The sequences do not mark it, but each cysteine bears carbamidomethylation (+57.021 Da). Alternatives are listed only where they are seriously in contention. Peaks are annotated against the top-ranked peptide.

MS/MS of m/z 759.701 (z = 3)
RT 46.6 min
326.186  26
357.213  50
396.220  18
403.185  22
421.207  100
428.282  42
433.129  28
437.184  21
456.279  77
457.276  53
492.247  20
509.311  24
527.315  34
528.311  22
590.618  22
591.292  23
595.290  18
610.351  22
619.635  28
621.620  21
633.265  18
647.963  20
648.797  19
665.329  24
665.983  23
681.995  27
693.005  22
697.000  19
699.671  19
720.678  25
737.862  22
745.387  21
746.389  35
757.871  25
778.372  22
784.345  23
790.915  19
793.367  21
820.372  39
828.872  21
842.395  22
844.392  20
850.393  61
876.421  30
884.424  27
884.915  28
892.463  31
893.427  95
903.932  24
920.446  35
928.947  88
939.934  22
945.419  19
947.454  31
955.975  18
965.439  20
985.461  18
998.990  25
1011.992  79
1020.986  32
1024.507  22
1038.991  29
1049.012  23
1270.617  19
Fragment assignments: y4 421.207 | y5 +A 492.247 | y13 1270.617 | b5 456.279 | b6 +A 527.315 | b8 +M[Oxidation]A 745.387 | b9 +F 892.463 | b18^2+ 893.427 | b19^2+ +A 928.947 | b21^2+ +PS 1020.986 | y16-H2O^2+ 793.367 | b6-H2O 509.311 | b7-CH4SO 610.351 | b18-H2O^2+ 884.424 | b18-NH3^2+ 884.915 | b21-H2O^2+ 1011.992 | a5 428.282 | ATAI internal 357.213 | AM[Oxidation]AF internal 437.184
Best candidate: VATAIAM[Oxidation]AFDNAALHGTNAPSAF
Probability: 90%
Close rivals: none close
Chemical formula: C100H153N27O32S | Matched intensity: 43% | Protein: Major capsid protein (14, Q9B0A7) | Position in protein: 117-139 | Observed mass: 2276.081 Da | Peptide ends: one end was not made by the enzyme | Order taken from the database: V1-I5, M7-A8, N11-N18, P20-S21, A22-F23

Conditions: This sample is of Mycobacterium phage Bxb1 origin. Sample details: material: purified phage particles; extract: SDS lysate, S-trap tryptic digest. The peptides result from digestion with trypsin. Data were collected on timsTOF Pro 2.